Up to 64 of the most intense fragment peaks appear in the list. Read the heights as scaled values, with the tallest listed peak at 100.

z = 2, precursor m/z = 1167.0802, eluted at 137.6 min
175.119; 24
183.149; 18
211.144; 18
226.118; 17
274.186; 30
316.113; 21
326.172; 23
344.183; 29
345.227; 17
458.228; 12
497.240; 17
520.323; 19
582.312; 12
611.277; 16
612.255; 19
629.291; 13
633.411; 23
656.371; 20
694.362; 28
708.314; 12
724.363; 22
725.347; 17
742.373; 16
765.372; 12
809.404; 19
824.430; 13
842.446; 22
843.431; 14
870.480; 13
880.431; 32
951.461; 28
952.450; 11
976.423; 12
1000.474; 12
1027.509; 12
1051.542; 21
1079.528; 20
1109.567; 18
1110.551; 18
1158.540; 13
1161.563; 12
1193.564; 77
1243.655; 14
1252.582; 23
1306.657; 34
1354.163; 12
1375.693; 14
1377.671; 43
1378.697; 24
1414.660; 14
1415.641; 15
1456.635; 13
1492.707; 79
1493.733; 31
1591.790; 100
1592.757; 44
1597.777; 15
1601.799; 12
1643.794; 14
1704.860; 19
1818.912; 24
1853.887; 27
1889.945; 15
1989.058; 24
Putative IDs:
1. ESLNANIVDAINQAADYWGIR: high, 99%
Mods: none | Precursor mass error: +0.5 ppm | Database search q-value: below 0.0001 | Observed mass: 2332.146 Da | Order not shown by the fragments: E1-N4, Y17-W18, G19-I20
Peak annotations:
1591.79 y14
1492.71 y13
1193.56 y10
1377.67 y12
1306.66 y11
880.43 y7
951.46 y8
694.36 y5
1818.91 y16
175.12 y1
724.36 b7-H2O
1079.53 y9
1704.86 y15
612.26 b6-NH3
809.40 y6
497.24 b5-H2O
725.35 b7-NH3
345.23 y3
742.37 b7
611.28 b6-H2O
1889.95 y17
824.43 b8-NH3
629.29 b6
1027.51 b10

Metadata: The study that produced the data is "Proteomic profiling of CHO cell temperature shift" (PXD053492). Biological source: Cricetulus griseus. Conditions of this sample: strain: CHO-K1 (monoclonal antibody producing); material: cells; medium: SFM-II; treatment: 37 °C (no shift). Digestion of the proteins employed trypsin. Setup: Orbitrap Eclipse, HCD.